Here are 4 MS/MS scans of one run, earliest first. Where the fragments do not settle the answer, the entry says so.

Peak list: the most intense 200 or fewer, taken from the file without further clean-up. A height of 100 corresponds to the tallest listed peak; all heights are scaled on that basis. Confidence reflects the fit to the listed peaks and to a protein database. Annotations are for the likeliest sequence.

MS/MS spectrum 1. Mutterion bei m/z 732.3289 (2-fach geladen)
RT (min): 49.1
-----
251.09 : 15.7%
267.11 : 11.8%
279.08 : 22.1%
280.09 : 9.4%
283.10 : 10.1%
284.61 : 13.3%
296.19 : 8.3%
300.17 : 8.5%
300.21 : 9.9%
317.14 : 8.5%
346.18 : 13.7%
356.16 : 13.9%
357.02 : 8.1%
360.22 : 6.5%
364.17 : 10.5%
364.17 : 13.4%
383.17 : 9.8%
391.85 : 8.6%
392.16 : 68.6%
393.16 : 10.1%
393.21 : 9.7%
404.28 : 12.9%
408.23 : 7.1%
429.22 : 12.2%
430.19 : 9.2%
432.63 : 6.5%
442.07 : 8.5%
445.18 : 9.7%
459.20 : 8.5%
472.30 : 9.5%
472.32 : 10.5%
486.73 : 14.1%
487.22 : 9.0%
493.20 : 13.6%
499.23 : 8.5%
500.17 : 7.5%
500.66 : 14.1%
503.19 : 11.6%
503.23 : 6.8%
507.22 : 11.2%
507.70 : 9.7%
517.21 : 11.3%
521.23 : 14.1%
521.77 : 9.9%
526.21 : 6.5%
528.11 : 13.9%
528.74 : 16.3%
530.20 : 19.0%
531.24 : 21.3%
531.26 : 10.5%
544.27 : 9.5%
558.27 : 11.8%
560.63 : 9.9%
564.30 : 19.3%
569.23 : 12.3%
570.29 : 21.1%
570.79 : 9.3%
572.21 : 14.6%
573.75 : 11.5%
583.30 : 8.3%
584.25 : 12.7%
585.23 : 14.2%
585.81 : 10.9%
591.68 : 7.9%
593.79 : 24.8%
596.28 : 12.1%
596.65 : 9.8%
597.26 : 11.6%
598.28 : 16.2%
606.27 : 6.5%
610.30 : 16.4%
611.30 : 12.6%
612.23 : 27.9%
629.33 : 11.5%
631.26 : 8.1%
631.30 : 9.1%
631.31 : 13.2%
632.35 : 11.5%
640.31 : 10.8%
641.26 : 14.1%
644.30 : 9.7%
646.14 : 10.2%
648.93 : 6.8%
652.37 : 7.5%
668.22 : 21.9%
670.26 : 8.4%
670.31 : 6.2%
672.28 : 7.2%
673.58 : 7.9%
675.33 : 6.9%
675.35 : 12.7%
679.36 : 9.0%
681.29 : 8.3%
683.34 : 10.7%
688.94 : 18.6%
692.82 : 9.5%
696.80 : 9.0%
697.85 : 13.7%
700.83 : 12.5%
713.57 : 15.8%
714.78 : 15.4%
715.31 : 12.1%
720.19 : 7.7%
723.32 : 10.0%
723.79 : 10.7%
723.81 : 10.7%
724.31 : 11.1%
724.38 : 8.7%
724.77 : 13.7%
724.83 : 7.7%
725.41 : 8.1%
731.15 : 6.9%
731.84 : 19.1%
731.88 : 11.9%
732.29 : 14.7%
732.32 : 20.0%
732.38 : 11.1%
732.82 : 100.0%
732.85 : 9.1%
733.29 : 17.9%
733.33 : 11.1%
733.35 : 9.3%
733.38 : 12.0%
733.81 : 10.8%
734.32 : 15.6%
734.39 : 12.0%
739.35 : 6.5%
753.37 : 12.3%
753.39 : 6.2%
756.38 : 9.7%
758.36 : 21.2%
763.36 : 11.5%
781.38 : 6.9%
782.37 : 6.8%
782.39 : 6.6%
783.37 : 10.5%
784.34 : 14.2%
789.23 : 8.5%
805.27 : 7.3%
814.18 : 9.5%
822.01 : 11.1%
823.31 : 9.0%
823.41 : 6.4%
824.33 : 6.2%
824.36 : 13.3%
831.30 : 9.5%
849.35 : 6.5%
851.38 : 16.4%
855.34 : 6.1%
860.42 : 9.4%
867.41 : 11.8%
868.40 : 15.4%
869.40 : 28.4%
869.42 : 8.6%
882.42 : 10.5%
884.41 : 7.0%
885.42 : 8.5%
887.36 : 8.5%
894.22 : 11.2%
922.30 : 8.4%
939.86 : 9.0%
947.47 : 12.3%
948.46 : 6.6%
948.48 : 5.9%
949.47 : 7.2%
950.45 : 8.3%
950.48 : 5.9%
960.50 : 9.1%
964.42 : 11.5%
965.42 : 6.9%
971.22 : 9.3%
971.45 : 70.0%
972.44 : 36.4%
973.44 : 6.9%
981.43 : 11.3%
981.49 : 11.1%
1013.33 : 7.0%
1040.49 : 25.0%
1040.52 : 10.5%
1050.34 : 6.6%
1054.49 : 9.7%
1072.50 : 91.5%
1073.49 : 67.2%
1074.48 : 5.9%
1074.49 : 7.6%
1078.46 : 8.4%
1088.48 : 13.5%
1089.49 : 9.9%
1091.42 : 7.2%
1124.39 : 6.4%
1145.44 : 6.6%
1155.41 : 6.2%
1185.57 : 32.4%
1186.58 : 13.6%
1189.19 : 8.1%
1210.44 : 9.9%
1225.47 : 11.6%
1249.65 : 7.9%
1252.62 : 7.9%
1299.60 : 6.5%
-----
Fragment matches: 756.38 (y6), 884.41 (y7), 971.45 (y8), 1072.50 (y9), 1185.57 (y10), 279.08 (b2), 392.16 (b3), 493.20 (b4), 823.31 (b7), 867.41 (y7-NH3), 1054.49 (y9-H2O), 1299.60 (y11-NH3), 429.22 (b4-CH4SO), 251.09 (a2), 364.17 (a3), 723.32 (precursor-H2O++), 723.81 (precursor-NH3++), 317.14 (internal TSQ), 346.18 (internal MIT), 430.19 (internal SQDV), 280.09 (b2 13C), 393.16 (b3 13C), 724.31 (precursor-NH3++ 13C), 972.44 (y8 13C), 1073.49 (y9 13C), 1074.49 (y9 13C2), 1186.58 (y10 13C)
Candidates, best first:
1. M[Oxidation]MITSQDVLHSW, 0.25
2. MM[Oxidation]ITSQDVLHSW, 0.20
3. another sequence or form, 0.55
Positional isomers that this scan does not fully resolve.

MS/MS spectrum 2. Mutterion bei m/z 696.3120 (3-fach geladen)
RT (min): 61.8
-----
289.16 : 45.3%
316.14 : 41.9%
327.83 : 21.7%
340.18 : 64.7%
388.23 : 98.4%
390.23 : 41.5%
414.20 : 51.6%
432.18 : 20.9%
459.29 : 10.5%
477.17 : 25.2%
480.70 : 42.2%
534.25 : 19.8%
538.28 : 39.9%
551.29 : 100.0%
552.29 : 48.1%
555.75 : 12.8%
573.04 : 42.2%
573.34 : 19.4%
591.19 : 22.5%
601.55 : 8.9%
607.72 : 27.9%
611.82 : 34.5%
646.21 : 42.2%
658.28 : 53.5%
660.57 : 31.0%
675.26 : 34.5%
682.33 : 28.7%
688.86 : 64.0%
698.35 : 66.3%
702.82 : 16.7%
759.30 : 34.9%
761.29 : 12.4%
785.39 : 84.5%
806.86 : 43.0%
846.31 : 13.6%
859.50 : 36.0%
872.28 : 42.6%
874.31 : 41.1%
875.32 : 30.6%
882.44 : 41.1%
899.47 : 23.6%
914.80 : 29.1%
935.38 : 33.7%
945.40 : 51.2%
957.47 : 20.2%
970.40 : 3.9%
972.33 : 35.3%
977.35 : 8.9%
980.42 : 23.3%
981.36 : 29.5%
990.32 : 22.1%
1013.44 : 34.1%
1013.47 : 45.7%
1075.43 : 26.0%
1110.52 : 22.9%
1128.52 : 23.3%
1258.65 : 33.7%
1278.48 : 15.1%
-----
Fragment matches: 289.16 (y2), 388.23 (y3), 551.29 (y4), 698.35 (y5), 785.39 (y6), 1128.52 (y9), 759.30 (b7), 846.31 (b8), 1110.52 (y9-H2O), 555.75 (y9-H2O++), 935.38 (y16-NH3++), 646.21 (internal PDGEC[Carbamidomethyl]S), 552.29 (y4 13C)
Candidates, best first:
1. ISPDGEC[Carbamidomethyl]SIDDLSFYVNR, 0.90

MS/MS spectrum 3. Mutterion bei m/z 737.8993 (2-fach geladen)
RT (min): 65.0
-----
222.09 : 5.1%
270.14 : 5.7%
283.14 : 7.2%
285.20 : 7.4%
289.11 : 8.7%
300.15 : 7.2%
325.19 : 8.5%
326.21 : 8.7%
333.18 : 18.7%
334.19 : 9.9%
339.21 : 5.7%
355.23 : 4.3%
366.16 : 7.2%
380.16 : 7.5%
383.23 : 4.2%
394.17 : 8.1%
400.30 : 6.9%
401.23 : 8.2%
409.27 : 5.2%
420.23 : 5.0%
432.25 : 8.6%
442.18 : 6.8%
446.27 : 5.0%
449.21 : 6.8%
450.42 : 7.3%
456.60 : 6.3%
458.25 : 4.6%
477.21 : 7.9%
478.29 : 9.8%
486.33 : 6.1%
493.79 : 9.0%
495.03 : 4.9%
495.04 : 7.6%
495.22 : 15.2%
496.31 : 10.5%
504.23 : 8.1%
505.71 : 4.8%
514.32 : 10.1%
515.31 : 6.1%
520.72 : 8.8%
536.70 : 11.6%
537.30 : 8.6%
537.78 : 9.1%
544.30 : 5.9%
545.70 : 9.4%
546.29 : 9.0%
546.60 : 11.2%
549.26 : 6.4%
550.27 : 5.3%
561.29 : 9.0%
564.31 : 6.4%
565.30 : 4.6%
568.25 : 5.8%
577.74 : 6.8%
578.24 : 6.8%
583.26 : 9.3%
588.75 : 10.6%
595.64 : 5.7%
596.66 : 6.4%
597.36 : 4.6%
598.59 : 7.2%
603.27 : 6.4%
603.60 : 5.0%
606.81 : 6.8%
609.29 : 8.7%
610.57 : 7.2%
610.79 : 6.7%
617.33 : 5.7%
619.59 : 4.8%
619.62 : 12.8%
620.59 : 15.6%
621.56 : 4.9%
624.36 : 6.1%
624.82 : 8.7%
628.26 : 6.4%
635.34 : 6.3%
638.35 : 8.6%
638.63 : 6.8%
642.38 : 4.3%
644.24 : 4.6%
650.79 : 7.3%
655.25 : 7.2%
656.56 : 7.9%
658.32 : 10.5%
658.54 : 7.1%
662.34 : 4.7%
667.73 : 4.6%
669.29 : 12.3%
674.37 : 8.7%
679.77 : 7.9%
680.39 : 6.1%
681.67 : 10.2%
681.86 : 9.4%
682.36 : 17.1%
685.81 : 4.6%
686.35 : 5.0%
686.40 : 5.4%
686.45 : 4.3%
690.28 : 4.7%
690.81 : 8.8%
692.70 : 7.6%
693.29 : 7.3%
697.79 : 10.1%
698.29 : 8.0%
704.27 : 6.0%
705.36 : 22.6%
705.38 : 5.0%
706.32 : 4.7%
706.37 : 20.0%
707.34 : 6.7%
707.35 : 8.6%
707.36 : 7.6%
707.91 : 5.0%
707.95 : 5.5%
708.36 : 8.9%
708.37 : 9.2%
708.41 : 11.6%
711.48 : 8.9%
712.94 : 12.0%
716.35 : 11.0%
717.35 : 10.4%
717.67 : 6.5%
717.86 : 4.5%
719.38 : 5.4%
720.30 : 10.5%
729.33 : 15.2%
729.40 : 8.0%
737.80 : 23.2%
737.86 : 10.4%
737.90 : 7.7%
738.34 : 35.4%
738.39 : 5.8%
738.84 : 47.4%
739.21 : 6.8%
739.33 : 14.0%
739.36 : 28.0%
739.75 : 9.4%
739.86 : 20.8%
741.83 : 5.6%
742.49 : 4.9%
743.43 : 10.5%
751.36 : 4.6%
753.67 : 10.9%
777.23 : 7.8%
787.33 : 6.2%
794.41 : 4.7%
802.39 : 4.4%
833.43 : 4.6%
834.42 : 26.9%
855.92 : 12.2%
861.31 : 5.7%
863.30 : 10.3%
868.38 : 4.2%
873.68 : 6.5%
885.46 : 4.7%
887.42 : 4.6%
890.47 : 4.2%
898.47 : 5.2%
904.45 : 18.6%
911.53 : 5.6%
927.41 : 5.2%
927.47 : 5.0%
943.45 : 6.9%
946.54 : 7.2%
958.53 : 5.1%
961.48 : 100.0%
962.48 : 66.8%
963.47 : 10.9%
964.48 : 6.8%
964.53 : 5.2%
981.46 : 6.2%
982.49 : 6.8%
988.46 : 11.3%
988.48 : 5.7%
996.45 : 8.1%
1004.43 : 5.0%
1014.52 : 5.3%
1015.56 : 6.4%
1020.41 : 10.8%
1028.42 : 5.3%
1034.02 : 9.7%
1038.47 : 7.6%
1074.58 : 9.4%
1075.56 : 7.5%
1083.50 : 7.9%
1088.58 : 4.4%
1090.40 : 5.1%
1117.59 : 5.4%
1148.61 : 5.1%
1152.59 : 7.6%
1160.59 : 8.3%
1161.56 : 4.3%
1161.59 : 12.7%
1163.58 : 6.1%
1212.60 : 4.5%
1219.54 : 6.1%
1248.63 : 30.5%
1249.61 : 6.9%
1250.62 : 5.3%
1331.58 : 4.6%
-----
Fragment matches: 333.18 (y3), 446.27 (y4), 705.36 (y6), 833.43 (y7), 904.45 (y8), 961.48 (y9), 1074.58 (y10), 537.78 (y10++), 1161.59 (y11), 1248.63 (y12), 624.82 (y12++), 401.23 (b4), 514.32 (b5), 642.38 (b7), 887.42 (y8-NH3), 943.45 (y9-H2O), 496.31 (b5-H2O), 624.36 (b7-H2O), 729.40 (precursor-NH3++), 737.90 (precursor++), 706.37 (y6 13C), 962.48 (y9 13C)
Candidates, best first:
1. LLSSLGAQC[Carbamidomethyl]VIASR, 0.99

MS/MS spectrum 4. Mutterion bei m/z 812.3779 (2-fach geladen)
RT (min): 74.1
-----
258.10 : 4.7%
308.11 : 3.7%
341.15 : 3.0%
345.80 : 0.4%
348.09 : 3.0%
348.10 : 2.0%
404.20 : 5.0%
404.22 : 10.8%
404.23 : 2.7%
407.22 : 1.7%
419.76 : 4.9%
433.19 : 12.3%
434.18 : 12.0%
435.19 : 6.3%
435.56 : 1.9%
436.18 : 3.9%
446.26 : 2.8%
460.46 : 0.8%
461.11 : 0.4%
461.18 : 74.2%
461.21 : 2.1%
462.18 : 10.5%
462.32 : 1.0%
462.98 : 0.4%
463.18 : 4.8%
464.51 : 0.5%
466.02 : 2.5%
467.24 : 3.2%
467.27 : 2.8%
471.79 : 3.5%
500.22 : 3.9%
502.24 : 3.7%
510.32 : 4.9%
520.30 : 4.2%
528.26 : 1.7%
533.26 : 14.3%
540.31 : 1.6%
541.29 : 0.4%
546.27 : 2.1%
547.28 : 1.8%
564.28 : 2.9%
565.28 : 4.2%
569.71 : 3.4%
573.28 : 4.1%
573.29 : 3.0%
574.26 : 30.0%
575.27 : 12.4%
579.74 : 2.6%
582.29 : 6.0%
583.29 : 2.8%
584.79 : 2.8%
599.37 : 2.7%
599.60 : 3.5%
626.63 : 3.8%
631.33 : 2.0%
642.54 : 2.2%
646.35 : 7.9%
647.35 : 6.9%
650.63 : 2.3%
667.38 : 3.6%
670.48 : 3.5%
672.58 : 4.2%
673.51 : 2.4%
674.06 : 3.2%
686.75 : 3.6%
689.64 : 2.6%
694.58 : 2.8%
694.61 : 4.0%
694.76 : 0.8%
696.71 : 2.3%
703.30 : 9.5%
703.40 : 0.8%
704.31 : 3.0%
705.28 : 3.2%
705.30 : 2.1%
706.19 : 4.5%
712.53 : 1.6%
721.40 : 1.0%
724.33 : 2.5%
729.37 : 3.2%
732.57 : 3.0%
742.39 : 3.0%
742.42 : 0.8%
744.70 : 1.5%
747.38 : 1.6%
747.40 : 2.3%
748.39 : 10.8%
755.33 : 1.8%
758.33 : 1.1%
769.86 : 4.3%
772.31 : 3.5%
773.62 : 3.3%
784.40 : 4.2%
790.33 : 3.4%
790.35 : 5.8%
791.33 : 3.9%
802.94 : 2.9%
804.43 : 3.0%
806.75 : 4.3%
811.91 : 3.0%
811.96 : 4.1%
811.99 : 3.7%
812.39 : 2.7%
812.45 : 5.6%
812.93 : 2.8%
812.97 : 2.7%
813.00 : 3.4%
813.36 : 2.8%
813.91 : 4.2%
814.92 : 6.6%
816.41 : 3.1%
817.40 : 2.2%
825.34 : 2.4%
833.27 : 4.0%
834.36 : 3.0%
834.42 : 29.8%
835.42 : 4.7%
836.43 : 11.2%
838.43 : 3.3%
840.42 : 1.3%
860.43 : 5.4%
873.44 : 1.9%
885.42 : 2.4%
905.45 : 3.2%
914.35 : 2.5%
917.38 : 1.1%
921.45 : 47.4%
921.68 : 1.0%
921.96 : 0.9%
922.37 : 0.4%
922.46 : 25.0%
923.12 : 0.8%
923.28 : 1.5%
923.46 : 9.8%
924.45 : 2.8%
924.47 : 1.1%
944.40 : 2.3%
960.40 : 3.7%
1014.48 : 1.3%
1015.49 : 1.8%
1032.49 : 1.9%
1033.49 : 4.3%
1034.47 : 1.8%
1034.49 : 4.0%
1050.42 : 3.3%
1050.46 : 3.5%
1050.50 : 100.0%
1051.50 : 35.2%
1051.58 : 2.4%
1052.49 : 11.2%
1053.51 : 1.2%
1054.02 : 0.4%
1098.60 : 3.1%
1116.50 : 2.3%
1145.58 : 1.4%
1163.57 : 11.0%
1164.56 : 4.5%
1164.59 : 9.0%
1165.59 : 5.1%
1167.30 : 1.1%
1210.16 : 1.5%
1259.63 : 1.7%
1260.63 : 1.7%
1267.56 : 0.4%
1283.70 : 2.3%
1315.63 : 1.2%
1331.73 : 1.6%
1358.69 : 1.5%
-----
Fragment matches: 404.23 (y3), 533.26 (y4), 646.35 (y5), 747.40 (y6), 834.42 (y7), 921.45 (y8), 1050.50 (y9), 1163.57 (y10), 582.29 (y10++), 348.10 (b3), 461.18 (b4), 574.26 (b5), 703.30 (b6), 790.35 (b7), 729.37 (y6-H2O), 816.41 (y7-H2O), 1032.49 (y9-H2O), 1145.58 (y10-H2O), 573.29 (y10-H2O++), 1259.63 (y11-NH3), 772.31 (b7-H2O), 960.40 (b9-H2O), 433.19 (a4), 546.27 (a5), 258.10 (internal EQ), 462.18 (b4 13C), 575.27 (b5 13C), 704.31 (b6 13C), 705.30 (b6 13C2), 835.42 (y7 13C), 1051.50 (y9 13C), 1052.49 (y9 13C2), 1260.63 (y11-NH3 13C)
Candidates, best first:
1. C[Pyro-carbamidomethyl]FGLIESSTLEQTR, 0.70
2. another sequence or form, 0.30

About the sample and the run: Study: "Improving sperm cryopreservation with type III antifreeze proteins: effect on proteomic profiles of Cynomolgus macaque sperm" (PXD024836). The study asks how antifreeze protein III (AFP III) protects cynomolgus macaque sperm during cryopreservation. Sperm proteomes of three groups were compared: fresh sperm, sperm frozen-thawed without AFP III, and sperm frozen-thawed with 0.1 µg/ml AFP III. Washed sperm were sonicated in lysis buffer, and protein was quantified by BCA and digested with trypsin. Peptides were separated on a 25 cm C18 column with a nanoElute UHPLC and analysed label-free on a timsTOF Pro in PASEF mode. Experimental condition: organism: Macaca fascicularis; material: sperm. The protease used was trypsin. MS used: timsTOF Pro.